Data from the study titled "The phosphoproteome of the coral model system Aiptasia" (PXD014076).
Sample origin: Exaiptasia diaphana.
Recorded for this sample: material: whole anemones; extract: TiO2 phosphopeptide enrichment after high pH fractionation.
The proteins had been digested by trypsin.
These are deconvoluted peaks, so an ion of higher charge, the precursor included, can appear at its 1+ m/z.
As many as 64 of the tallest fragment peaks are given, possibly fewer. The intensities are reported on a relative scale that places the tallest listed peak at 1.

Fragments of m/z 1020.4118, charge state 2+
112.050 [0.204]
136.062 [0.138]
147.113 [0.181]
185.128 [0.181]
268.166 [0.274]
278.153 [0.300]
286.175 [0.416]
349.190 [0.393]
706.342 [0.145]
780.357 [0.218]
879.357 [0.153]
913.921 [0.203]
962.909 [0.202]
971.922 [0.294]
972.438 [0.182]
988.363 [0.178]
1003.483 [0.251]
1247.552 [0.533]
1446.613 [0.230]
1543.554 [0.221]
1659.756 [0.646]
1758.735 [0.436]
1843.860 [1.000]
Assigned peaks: {"147.113": "y_1", "185.128": "b_2", "268.166": "b_3-H2O", "278.153": "y_2", "286.175": "b_3", "349.190": "y_3", "706.342": "y_6", "879.357": "y_15-H3PO4(2+)", "988.363": "y_8", "1003.483": "y_9-H3PO4", "1247.552": "y_11-H3PO4"}
ID: LATLT[Phospho]DDELS[Phospho]DDEIAMK
Certainty: moderate, 80%
Alternative assignments: LAT[Phospho]LTDDELS[Phospho]DDEIAMK - very low, 15%
Protein match: Lysine-specific histone demethylase 1 (A0A913YH46); Measured neutral mass: 2038.809 Da